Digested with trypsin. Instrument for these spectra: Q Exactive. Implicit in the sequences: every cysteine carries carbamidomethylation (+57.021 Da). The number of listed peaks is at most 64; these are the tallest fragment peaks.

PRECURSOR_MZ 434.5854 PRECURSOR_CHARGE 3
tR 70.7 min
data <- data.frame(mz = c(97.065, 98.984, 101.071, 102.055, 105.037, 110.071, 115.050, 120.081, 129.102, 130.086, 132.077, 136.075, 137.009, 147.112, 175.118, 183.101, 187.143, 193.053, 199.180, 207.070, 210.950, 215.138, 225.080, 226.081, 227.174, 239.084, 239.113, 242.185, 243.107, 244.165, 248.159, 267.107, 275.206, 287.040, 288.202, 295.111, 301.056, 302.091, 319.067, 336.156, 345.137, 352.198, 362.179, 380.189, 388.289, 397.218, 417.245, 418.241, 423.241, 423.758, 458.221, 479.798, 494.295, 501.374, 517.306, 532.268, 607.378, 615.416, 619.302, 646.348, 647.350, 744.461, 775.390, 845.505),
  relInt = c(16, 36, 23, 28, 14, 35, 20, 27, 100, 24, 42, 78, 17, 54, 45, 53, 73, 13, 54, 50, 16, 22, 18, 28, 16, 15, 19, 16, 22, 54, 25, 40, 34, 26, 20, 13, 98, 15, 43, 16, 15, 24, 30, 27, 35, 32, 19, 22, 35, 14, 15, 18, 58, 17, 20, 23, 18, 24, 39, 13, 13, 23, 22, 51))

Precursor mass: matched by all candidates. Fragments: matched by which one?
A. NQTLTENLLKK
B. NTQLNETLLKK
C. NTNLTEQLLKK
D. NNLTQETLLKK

Option A.

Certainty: very high
Annotation: 147.112 (y1), 275.206 (y2), 388.289 (y3), 501.374 (y4), 615.416 (y5), 744.461 (y6), 845.505 (y7), 479.798 (y8^2), 243.107 (b2), 129.102 (y1-18), 130.086 (y1-17), 226.081 (b2-17), 101.071 (Imm-Q), 102.055 (Imm-E)